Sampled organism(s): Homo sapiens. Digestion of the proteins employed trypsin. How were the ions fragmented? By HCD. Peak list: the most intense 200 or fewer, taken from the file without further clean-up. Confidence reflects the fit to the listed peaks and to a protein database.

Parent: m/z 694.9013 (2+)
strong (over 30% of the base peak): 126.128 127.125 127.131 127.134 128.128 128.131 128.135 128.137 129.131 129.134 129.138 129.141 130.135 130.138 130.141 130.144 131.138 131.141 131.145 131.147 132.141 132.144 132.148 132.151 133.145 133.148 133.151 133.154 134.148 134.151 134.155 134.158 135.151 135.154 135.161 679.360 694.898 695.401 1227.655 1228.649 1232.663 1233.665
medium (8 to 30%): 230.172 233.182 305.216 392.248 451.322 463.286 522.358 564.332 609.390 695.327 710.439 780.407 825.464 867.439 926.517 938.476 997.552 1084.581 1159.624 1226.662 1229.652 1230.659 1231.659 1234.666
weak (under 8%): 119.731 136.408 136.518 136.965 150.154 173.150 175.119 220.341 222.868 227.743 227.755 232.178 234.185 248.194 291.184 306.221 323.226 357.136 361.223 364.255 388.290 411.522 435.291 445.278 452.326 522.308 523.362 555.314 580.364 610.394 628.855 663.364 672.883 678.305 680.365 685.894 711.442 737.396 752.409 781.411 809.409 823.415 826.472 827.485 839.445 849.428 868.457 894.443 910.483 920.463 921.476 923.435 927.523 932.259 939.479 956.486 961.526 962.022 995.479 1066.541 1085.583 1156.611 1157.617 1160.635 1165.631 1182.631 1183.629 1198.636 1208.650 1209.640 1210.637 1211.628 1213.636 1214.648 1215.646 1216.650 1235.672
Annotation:
451.322	y_1
522.358	y_2
609.390	y_3
710.439	y_4
825.464	y_5
926.517	y_6
997.552	y_7
392.248	b_1
463.286	b_2
564.332	b_3
679.360	b_4
780.407	b_5
867.439	b_6
938.476	b_7
445.278	b_2-H2O
849.428	b_6-H2O
920.463	b_7-H2O
364.255	a_1
435.291	a_2
752.409	a_5
839.445	a_6
910.483	a_7
685.894	parent-H2O++
694.898	parent++
305.216	cleaved tag
126.128	reporter ion
127.125	reporter ion
127.131	reporter ion
127.134	reporter ion
128.128	reporter ion
128.131	reporter ion
128.135	reporter ion
128.137	reporter ion
129.131	reporter ion
129.134	reporter ion
129.138	reporter ion
129.141	reporter ion
130.135	reporter ion
130.138	reporter ion
130.141	reporter ion
130.144	reporter ion
131.138	reporter ion
131.141	reporter ion
131.145	reporter ion
131.147	reporter ion
132.141	reporter ion
132.144	reporter ion
132.148	reporter ion
132.151	reporter ion
133.145	reporter ion
133.148	reporter ion
133.151	reporter ion
133.154	reporter ion
134.148	reporter ion
134.151	reporter ion
134.155	reporter ion
134.158	reporter ion
135.151	reporter ion
135.154	reporter ion
135.161	reporter ion
306.221	cleaved tag isotope
452.326	y_1 isotope
523.362	y_2 isotope
610.394	y_3 isotope
680.365	b_4 isotope
695.401	parent++ isotope
711.442	y_4 isotope
781.411	b_5 isotope
826.472	y_5 isotope
927.523	y_6 isotope
939.479	b_7 isotope
Rank 1: [+304.2071]-SATDTSAK[+304.2071]
Probability correct: 99%
Molecular formula: C46[13C]14H103N11[15N]4O21
Theoretical neutral mass: 1387.7804 Da
Precursor error: +5.5 ppm
Protein match: Nucleolus and neural progenitor protein (NEPRO, Q6NW34)
Position in protein: 479-486
Protein's organism: Homo sapiens
Order not shown by the fragments: none